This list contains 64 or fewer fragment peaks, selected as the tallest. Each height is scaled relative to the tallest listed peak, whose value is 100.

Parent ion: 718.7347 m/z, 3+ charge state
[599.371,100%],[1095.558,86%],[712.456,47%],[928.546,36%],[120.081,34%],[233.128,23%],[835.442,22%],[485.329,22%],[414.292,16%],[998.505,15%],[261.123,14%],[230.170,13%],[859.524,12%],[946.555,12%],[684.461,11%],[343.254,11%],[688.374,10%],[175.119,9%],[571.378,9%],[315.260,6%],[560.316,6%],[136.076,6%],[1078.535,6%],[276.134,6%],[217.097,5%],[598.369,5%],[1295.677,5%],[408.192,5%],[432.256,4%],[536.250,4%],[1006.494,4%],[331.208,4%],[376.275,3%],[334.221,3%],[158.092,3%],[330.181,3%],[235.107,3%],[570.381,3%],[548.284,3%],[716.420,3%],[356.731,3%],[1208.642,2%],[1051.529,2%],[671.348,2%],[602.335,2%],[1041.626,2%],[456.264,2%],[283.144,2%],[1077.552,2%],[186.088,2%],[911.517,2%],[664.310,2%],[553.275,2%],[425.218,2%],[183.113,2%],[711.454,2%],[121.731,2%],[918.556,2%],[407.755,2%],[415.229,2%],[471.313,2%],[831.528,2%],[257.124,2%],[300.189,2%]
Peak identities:
120.081	Imm-F
136.076	Imm-Y
158.092	y1-NH3
175.119	y1
186.088	int AN
217.097	int FS-H2O
230.170	intact tag
233.128	int PY-CO
235.107	int FS
257.124	int QQ
261.123	int PY
276.134	int FQ
315.260	a1
331.208	y3
343.254	b1
408.192	int PYF
414.292	b2
415.229	y4-NH3
432.256	y4
485.329	b3
536.250	int PYFQ
548.284	y9++
560.316	y5
571.378	a4
599.371	b4
664.310	int PYFQQ
671.348	y6-NH3
684.461	a5
688.374	y6
712.456	b5
831.528	a6
835.442	y7
859.524	b6
918.556	a7
928.546	b7-H2O
946.555	b7
998.505	y8
1041.626	b8-H2O
1077.552	y9-H2O
1078.535	y9-NH3
1095.558	y9
1208.642	y10
1295.677	y11
Best match: [TMT6plex]-IAANIFSIPYFQQTGVR (0.99)
Monoisotopic mass: 2153.1836 Da
Share of listed intensity explained: 92%
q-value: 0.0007
Protein's organism: Homo sapiens
Observed mass: 2153.182 Da
Specificity: one end was not made by the enzyme

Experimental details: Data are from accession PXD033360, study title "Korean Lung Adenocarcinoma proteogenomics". This one is from Homo sapiens. Sample conditions: material: lung tissue; clinical group: never-smoker lung adenocarcinoma without EGFR or ALK alteration; extract: tryptic peptides, high-pH reversed-phase fraction, global proteome; fraction: 7. The peptides result from digestion with trypsin. Fragment spectra were generated by HCD and measured on Q Exactive.